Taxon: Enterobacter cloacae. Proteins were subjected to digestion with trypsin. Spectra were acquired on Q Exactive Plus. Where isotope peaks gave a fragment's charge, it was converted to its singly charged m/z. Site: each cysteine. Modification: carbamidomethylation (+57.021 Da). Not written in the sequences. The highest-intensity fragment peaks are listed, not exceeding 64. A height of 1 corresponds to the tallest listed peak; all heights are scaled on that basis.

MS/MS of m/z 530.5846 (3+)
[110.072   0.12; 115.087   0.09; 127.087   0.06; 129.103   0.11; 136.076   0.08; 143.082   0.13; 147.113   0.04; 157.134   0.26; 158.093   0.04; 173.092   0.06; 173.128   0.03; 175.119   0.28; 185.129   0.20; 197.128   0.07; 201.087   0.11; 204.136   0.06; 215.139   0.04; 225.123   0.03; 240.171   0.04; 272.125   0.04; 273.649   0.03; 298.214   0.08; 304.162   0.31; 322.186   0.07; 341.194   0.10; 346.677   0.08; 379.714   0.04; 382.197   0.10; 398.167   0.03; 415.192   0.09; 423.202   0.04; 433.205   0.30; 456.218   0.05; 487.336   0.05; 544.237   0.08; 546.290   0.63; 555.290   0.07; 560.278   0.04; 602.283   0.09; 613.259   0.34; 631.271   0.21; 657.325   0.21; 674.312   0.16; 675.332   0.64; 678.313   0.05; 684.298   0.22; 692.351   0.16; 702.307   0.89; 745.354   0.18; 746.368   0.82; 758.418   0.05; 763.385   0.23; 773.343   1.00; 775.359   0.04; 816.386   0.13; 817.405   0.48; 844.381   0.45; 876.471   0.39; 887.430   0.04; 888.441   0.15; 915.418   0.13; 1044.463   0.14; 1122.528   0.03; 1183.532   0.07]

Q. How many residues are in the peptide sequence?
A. Number of residues: 14.

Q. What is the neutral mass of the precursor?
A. The neutral mass is 1588.732 Da, from (m/z − 1.00728) × 3.

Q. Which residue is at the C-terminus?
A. R, that is, arginine.

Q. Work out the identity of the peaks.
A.
* 115.087 = int. AA-28
* 143.082 = int. AA
* 158.093 = y1-17
* 173.092 = int. AE-28
* 175.119 = y1
* 201.087 = int. AE
* 272.125 = int. AAE
* 273.649 = y4^2
* 304.162 = y2
* 398.167 = b3-17
* 415.192 = b3
* 433.205 = y3
* 544.237 = b4
* 546.290 = y4
* 613.259 = b5-18
* 631.271 = b5
* 657.325 = y5-18
* 674.312 = a6
* 675.332 = y5
* 684.298 = b6-18
* 702.307 = b6
* 746.368 = y6
* 773.343 = b7
* 816.386 = a8
* 817.405 = y7
* 844.381 = b8
* 888.441 = y8
* 915.418 = b9
* 1044.463 = b10

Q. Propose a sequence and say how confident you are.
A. REEESAAAAEIEER
Reliability: 99%
Runners-up: none

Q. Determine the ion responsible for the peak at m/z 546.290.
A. The ion at m/z 546.290 is y4, corresponding to the last 4 residues (IEER), charge 1+.

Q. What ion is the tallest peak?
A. The peak at m/z 773.343 is b7: the first 7 residues (REEESAA), charge 1+.

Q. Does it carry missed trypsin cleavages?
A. Missed sites: 1, after R1.

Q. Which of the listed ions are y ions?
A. y1, y2, y3, y4, y5, y6, y7 and y8.